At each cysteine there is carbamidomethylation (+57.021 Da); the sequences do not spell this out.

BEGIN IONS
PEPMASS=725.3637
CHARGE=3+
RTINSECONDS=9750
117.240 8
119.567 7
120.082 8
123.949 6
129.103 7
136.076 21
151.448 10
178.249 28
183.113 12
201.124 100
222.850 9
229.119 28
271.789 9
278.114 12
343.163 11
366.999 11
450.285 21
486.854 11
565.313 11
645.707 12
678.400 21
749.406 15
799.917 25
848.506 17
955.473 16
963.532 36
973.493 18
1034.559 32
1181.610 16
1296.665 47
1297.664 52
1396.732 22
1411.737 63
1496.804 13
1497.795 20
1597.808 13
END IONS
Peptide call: DLGGYATTVDFADAVIDKFR (confident)
Chemical formula: C98H148N24O32
Calculated monoisotopic mass: 2173.0691 Da
Precursor mass error: +0.1 ppm
Share of listed intensity explained: 57%
Cleavages seen: 9 of 19
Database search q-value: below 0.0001
Protein match: Probable isocitrate dehydrogenase [NAD] subunit beta, mitochondrial (idhb-1, Q93353)
Location: 359-378
Precursor neutral mass: 2173.069 Da
Peak labels:
201.124	a2
1297.664	y11 isotope
1296.665	y11
963.532	y8
1034.559	y9
229.119	b2
450.285	y3
678.400	y5
136.076	imm. Y
973.493	y18(2+)
848.506	y7
278.114	int. GGY
343.163	b4
565.313	y4
120.082	imm. F

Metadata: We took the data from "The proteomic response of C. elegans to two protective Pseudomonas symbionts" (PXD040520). The sample analysed here came from Caenorhabditis elegans. Sample details: material: whole body; genotype: wild type; treatment: Pseudomonas lurida MYb11; time: 12 h post L4 (young adult); medium: peptone-free medium plates. Protease for the digest: trypsin. Fragment spectra were generated by HCD and measured on Orbitrap Fusion Lumos.